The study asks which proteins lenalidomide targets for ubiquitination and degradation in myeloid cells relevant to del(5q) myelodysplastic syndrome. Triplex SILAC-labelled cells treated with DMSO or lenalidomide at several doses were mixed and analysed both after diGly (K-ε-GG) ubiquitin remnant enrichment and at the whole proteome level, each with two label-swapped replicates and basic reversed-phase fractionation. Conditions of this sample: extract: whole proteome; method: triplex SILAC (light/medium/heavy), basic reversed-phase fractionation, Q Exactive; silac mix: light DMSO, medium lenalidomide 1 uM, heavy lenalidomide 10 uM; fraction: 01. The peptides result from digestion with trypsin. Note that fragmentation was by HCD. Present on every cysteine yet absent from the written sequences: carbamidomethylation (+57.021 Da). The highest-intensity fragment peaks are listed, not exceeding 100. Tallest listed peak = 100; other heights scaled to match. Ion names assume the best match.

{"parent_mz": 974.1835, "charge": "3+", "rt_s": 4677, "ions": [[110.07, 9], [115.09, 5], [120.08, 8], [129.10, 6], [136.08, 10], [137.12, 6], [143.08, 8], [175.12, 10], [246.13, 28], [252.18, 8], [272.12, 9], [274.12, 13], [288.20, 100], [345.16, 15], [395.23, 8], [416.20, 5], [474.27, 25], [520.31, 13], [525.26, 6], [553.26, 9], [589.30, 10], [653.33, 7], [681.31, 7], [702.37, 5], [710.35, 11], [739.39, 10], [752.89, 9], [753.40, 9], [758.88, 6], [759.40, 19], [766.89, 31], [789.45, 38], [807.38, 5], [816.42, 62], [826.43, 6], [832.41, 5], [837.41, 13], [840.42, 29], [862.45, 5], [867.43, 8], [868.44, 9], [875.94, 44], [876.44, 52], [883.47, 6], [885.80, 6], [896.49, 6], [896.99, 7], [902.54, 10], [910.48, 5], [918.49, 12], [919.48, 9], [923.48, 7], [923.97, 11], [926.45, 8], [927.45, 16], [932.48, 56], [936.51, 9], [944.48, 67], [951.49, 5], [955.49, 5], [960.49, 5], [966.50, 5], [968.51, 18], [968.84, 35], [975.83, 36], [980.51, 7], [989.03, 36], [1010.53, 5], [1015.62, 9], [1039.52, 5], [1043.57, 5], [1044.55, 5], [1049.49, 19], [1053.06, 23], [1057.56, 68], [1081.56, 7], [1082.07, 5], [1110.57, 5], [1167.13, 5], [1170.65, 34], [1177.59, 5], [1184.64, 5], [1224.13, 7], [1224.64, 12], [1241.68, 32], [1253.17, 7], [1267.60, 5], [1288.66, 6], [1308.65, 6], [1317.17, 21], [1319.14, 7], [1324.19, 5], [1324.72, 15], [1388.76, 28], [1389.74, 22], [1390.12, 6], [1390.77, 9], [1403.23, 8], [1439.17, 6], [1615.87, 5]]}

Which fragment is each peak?
| m/z | ion |
|---|---|
| 175.12 | y1 +R |
| 288.20 | y2 +L |
| 474.27 | y4 +AD |
| 589.30 | y5 +D |
| 702.37 | y6 +L |
| 759.40 | y7 +G |
| 816.42 | y8 +G |
| 944.48 | y9 +Q |
| 1057.56 | y10 +I |
| 1170.65 | y11 +I |
| 1241.68 | y12 +A |
| 1388.76 | y13 +F |
| 1615.87 | y15 +NL |
| 936.51 | y17^2 +KQ |
| 1184.64 | y21^2 |
| 1253.17 | y22^2 +H |
| 1324.19 | y24^2 +AA |
| 274.12 | b2 +CI |
| 345.16 | b3 +A |
| 416.20 | b4 +A |
| 553.26 | b5 +H |
| 681.31 | b6 +Q |
| 837.41 | b7 +R |
| 1049.49 | b9 +PD |
| 525.26 | b9^2 |
| 1177.59 | b10 +K |
| 653.33 | b11^2 +Q |
| 710.35 | b12^2 +N |
| 766.89 | b13^2 +L |
| 840.42 | b14^2 +F |
| 875.94 | b15^2 +A |
| 932.48 | b16^2 +I |
| 989.03 | b17^2 +I |
| 1053.06 | b18^2 +Q |
| 1081.56 | b19^2 +G |
| 1224.13 | b22^2 +GLD |
| 1317.17 | b24^2 +AD |
| 927.45 | y9-17 |
| 867.43 | b15-17^2 |
| 923.48 | b16-18^2 |
| 923.97 | b16-17^2 |
| 980.51 | b17-17^2 |
| 1044.55 | b18-17^2 |
| 1308.65 | b24-17^2 |
| 246.13 | a2 |
| 968.51 | precursor-17^3 |
| 115.09 | int AA-28 |
| 143.08 | int AA |
| 110.07 | Imm-H |
| 120.08 | Imm-F |
| 876.44 | b15^2 isotope |
| 968.84 | precursor-17^3 isotope |
| 1224.64 | b22^2 isotope |

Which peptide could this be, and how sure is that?
CIAAHQRPDKQNLFAIIQGGLDADLR
Assignment confidence: confident, 99%

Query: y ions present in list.
y1, y2, y4, y5, y6, y7, y8, y9, y10, y11, y12, y13, y15, y17, y21, y22 and y24.

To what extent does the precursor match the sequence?
Calculated m/z: 974.1785; error: +5.1 ppm.